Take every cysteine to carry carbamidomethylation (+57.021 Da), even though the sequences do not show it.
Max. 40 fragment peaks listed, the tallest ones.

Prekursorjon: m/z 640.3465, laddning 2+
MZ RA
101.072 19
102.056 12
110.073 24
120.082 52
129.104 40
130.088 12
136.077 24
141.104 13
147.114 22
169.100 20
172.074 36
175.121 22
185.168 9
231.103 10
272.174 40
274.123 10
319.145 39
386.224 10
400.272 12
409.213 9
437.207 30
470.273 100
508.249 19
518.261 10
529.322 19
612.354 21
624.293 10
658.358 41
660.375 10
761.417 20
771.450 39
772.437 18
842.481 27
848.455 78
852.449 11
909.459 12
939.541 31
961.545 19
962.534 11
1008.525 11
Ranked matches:
  GNFISTSTSLPR, 99%
Chemical formula: C55H90N16O19
Monoisotopic mass: 1278.6568 Da
Mass error: +16.9 ppm
Observed mass: 1278.678 Da
What each peak is:
mz,ion
175.121,y1
272.174,y2
660.375,y6
761.417,y7
848.455,y8
961.545,y9
172.074,b2
319.145,b3
1008.525,b10
120.082,immonium F

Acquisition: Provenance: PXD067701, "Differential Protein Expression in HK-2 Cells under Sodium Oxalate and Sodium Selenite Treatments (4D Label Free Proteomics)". Derived from Homo sapiens. The sample: strain: HK-2; material: cells; treatment: sodium oxalate. Proteolysis: trypsin. Instrument: Q Exactive; fragmentation: HCD.